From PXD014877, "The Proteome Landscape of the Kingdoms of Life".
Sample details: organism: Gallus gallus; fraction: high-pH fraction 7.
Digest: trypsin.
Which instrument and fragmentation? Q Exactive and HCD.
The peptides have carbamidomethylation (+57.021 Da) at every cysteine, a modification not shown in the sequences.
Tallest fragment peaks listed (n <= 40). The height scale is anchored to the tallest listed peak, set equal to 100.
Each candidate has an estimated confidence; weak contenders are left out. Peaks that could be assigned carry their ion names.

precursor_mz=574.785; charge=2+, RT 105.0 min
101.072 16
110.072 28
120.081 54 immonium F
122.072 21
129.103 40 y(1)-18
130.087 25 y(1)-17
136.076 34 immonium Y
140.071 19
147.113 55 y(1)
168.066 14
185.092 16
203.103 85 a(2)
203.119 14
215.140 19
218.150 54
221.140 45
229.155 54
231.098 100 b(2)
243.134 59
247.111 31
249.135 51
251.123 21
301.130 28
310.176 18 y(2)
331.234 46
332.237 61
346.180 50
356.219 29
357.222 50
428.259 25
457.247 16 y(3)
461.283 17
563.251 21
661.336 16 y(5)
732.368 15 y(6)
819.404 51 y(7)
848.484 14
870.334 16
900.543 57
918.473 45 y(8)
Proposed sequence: TEVSAGFFYK, probability 0.99
Modified residues: none; Formula: C55H77N11O16; Explained intensity: 39%; Bonds covered: 7 of 9; Stretches of unproven order: T1-E2, G6-F7